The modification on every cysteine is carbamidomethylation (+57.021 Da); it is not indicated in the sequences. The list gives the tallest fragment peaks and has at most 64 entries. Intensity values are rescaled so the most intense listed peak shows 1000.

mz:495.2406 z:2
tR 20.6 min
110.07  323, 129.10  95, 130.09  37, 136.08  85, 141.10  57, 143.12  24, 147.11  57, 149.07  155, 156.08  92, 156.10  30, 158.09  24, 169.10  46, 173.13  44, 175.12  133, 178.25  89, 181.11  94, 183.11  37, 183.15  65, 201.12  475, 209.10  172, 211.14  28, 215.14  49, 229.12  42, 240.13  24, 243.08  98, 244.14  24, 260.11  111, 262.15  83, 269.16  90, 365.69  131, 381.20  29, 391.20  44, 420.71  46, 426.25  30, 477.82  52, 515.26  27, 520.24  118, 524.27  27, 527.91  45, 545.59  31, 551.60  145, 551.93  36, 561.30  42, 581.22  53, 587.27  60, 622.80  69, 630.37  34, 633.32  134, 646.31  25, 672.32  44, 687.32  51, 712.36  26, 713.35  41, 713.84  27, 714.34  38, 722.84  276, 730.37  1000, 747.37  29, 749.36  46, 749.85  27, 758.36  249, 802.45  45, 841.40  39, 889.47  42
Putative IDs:
#1 MQPLEESR (confident)
Mass error: +1.9 ppm
Bond coverage: 6 of 7
Source protein: Signal peptidase I (Moth_0972, Q2RJV2)
Taxon: Moorella thermoacetica
Neutral mass: 988.467 Da
Residues the ladder does not order: M1-Q2
Ions assigned: 175.12 [y(1)] | 262.15 [y(2)] | 391.20 [y(3)] | 520.24 [y(4)] | 633.32 [y(5)] | 730.37 [y(6)] | 365.69 [y(6)^2] | 260.11 [b(2)] | 158.09 [y(1)-17] | 244.14 [y(2)-18] | 712.36 [y(6)-18] | 713.35 [y(6)-17] | 841.40 [y(7)-17] | 420.71 [y(7)-18^2] | 243.08 [b(2)-17]

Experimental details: The sample was taken from Moorella thermoacetica ATCC 39073. Sample conditions: strain: ATCC 39073. Proteins were proteolysed with trypsin. Instrument = Orbitrap Fusion Lumos; fragmentation = HCD.